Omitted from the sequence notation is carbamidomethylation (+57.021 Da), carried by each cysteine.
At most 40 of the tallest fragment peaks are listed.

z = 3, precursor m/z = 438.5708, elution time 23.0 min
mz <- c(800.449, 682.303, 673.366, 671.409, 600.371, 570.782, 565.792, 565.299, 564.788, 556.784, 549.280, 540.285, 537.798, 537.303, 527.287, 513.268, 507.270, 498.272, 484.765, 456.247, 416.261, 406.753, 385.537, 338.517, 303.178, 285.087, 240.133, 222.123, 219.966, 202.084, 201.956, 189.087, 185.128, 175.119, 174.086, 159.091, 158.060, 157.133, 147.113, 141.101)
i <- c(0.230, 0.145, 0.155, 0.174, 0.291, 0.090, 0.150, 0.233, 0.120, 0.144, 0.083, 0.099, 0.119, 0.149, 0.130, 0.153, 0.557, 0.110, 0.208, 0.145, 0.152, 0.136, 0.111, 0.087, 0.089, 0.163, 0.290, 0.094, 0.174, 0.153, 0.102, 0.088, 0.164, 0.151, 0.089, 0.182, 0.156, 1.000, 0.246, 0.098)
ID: AINSQEAPVKEK (probable)
Mods: none
Chemical formula: C56H96N16O20
Theoretical neutral mass: 1312.6987 Da
Bonds covered: 5 of 11
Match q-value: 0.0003
Measured neutral mass: 1312.691 Da
Residues the ladder does not order: A1-I2, N3-Q5, P8-E11
Interpreted peaks:
147.113  y1
600.371  y5
671.409  y6
800.449  y7
565.299  y10^2
185.128  b2
456.247  y8-NH3^2
556.784  y10-NH3^2
157.133  a2

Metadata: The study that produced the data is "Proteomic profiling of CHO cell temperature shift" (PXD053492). The biological material was derived from Cricetulus griseus. Experimental condition: strain: CHO-K1 (monoclonal antibody producing); material: cells; medium: SFM-II; treatment: temperature shift to 31 °C. Protein cleavage by trypsin. Run on Orbitrap Eclipse, fragmented with HCD.